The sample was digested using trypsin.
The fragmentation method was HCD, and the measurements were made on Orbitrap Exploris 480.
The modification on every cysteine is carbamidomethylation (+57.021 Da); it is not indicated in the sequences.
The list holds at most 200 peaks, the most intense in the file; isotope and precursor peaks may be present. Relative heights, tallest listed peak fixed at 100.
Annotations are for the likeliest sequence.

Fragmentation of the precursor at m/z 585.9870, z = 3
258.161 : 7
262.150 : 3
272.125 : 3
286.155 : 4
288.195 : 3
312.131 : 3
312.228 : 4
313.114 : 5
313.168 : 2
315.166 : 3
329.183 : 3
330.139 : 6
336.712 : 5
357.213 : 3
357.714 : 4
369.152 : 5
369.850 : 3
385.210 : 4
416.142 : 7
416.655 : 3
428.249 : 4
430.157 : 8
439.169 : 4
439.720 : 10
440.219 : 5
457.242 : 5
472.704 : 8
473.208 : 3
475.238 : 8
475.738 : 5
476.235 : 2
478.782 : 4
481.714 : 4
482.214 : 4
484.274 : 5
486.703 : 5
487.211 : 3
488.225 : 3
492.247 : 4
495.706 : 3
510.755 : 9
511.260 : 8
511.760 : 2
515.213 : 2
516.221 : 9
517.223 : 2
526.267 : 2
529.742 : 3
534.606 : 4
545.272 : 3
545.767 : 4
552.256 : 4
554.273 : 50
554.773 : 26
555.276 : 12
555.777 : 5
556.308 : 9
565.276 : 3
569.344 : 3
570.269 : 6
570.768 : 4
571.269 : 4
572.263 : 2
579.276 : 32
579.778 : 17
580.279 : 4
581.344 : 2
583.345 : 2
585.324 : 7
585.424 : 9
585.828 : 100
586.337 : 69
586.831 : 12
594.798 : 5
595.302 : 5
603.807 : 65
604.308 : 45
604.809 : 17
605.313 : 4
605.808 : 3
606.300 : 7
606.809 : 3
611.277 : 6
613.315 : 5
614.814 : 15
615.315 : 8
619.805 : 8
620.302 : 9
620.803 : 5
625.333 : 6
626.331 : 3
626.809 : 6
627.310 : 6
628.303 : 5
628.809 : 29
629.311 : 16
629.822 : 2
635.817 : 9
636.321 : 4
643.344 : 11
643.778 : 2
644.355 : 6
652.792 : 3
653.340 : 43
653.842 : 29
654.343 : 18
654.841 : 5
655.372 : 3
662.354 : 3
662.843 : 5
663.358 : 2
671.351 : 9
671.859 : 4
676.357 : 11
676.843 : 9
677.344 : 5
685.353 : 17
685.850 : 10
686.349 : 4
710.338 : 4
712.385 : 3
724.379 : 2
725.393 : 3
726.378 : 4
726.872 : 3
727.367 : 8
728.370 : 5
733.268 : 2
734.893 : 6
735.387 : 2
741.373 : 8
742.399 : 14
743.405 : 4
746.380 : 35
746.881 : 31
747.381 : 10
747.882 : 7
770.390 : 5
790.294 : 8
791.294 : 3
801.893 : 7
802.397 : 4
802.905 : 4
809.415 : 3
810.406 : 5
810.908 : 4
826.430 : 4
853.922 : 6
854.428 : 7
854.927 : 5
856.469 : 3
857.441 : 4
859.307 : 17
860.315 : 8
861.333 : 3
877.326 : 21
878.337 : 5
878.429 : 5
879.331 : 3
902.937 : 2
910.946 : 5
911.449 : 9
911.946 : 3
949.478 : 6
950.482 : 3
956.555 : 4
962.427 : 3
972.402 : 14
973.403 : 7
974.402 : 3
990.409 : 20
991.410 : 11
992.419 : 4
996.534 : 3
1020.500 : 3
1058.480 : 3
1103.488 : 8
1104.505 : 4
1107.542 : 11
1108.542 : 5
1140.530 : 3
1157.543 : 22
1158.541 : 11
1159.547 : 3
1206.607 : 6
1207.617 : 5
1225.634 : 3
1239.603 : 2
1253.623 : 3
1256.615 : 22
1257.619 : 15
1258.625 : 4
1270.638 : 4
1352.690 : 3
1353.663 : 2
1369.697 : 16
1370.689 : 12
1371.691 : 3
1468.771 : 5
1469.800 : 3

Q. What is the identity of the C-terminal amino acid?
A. G, glycine.

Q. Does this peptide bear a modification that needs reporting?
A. The answer is no.

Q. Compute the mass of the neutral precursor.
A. Computed: 1754.939 Da. Method: (m/z − 1.00728) × 3.

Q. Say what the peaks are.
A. y3 +VLG = 288.195, b3 +VKE = 357.213, b4 +A = 428.249, b5 +Q = 556.308, b6 +S = 643.344, b7 +V = 742.399, b8 +N = 856.469, b11 +EGD = 1157.543, b11(2+) = 579.276, b12 +V = 1256.615, b12(2+) = 628.809, b13 +L = 1369.697, b13(2+) = 685.353, b14 +V = 1468.771, b14(2+) = 734.893, y10-H2O = 996.534, b6-H2O = 625.333, b6-H2O(2+) = 313.168, b7-NH3 = 725.393, b11-NH3 = 1140.530, b11-H2O(2+) = 570.269, b12-NH3 = 1239.603, b12-H2O(2+) = 619.805, b12-NH3(2+) = 620.302, b13-NH3 = 1352.690, b13-H2O(2+) = 676.357, b13-NH3(2+) = 676.843, b14-NH3(2+) = 726.378, int GDV = 272.125, int VLV = 312.228, int QSV = 315.166, int KEA = 329.183, int GDVL = 385.210, int NEGD = 416.142, int KEAQ = 457.242, b11-H2O(2+) 13C = 570.768, b11-H2O(2+) 13C2 = 571.269, b11(2+) 13C = 579.778, b11(2+) 13C2 = 580.279, b12-NH3(2+) 13C = 620.803, b12(2+) 13C = 629.311, b13-NH3(2+) 13C = 677.344, b13(2+) 13C = 685.850, b13(2+) 13C2 = 686.349, b7 13C = 743.405, b11 13C = 1158.541, b11 13C2 = 1159.547, b12 13C = 1257.619, b12 13C2 = 1258.625, b13 13C = 1370.689, b13 13C2 = 1371.691

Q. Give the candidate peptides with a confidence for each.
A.
1) VKEAQSVNEGDVLVVLG: 99%

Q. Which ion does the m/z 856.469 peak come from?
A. What appears at m/z 856.469 is b8, namely the first 8 residues (VKEAQSVN), charge 1+.

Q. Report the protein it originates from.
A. Acetyl-CoA carboxylase biotin carboxyl carrier protein subunit (BHS09_27985, Q1A7N3), residues 54 to 70.

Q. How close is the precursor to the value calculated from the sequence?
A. Theory gives m/z 585.9878; the error is then -1.3 ppm.